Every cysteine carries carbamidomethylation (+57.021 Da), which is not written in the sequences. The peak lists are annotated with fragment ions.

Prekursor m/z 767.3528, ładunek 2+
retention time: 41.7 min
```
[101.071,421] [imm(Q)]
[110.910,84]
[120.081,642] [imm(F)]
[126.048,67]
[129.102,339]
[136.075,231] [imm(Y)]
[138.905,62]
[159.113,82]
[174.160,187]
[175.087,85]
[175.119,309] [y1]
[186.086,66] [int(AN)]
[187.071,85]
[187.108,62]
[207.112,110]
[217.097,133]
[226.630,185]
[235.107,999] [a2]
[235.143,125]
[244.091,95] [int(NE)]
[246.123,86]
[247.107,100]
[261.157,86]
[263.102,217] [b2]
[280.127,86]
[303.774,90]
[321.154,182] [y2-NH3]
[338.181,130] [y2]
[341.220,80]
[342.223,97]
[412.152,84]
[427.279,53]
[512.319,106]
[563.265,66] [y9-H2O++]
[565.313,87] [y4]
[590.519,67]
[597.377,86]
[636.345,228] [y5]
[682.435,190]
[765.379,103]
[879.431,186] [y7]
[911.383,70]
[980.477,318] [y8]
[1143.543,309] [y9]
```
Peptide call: DFQYTNEANIYR
P(correct): 0.99
PTMs: none | Chemical formula: C68H96N18O23 | Calculated mass: 1532.6896 Da | Mass error: +1.0 ppm | Share of listed intensity explained: 60% | Measured neutral mass: 1532.691 Da | Stretches of unproven order: D1-F2, N6-E7, N9-I10

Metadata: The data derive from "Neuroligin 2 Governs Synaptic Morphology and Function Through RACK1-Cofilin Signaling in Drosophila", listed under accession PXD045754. The sample was sourced from Drosophila melanogaster. Pull-down of protein complexes from Drosophila adult head lysates with GFP-Trap agarose or GST antibody plus Protein A/G agarose; trypsin digestion; LC-MS/MS on Q Exactive; searched against UniProt Drosophila proteins. Experimental condition: extract: affinity pull-down. Digestion was done with trypsin. Recorded with HCD fragmentation (instrument: Q Exactive).